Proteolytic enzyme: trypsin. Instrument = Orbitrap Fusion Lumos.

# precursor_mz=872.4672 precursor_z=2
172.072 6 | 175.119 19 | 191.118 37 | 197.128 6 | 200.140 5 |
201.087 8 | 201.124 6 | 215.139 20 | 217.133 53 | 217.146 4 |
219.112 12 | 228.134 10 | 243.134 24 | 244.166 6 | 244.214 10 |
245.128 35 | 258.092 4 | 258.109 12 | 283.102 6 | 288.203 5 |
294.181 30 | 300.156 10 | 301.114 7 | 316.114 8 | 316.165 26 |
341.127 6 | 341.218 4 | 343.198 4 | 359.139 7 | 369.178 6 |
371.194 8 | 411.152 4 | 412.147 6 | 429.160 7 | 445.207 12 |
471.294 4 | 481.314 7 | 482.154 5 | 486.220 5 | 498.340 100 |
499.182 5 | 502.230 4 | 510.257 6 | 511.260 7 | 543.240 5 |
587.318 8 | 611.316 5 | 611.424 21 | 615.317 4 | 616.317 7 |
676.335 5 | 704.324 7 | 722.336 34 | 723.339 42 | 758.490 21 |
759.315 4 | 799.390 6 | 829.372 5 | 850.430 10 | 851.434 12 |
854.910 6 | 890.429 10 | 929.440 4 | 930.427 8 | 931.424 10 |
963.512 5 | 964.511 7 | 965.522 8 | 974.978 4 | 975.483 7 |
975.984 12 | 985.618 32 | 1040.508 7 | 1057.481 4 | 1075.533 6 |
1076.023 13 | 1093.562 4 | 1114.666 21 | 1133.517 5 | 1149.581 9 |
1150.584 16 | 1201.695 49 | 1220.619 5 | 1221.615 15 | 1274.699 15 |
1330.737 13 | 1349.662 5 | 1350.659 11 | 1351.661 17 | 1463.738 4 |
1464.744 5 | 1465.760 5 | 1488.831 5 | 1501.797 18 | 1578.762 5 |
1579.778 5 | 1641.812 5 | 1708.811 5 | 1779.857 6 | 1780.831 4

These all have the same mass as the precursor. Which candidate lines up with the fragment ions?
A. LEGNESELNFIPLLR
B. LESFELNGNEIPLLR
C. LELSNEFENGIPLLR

Selected: A, LEGNESELNFIPLLR.

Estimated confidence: confident
Identified fragments: 175.12 [y1] | 215.14 [a2] | 243.13 [b2] | 283.10 [int(EGN-18)] | 288.20 [y2] | 300.16 [b3] | 301.11 [int(EGN)] | 471.29 [int(FIPL)] | 481.31 [y4-17] | 498.34 [y4] | 543.24 [b5] | 611.42 [y5] | 758.49 [y6] | 759.32 [b7] | 985.62 [y8] | 1114.67 [y9] | 1133.52 [b10] | 1201.70 [y10] | 1330.74 [y11] | 1501.80 [y13]